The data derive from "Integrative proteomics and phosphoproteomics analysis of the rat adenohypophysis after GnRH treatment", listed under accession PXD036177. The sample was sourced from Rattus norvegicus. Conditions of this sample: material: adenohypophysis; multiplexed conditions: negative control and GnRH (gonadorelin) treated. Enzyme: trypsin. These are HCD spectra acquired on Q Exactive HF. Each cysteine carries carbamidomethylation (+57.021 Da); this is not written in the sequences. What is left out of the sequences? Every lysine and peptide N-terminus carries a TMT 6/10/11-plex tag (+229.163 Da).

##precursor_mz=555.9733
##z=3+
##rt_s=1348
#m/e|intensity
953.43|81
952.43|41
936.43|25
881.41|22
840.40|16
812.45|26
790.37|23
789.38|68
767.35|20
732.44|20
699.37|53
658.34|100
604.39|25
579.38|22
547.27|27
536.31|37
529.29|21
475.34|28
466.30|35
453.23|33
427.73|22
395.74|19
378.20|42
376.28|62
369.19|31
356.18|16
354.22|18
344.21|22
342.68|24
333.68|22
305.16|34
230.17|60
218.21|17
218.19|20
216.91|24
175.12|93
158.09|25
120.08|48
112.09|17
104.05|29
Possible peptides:
- ESHTAVIYCK, probability 0.99
Modified residues: only the fixed ones; Elemental formula: C68[13C]8H122N16[15N]2O21S; Theoretical neutral mass: 1664.8962 Da; Precursor mass error: +1.1 ppm; Bond coverage: 6 of 9; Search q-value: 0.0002; Source protein: Host cell factor 2 (Hcfc2, Q5RKG2); Protein positions: 191-200; Species: Rattus norvegicus; Residues whose order the peaks leave open: E1-T4
Ions assigned:
tag ion	230.17
b4-H2O++	333.68
b4++	342.68
b5-H2O++	369.19
y1	376.28
b5++	378.20
b6++	427.73
y2	536.31
y3	699.37
y4	812.45
Probably co-isolated: NANEMFR, 2+, precursor 555.78. Ions: y1 175.12, y3 453.23, b3 529.29, b4 658.34, y6 767.35, b5 789.38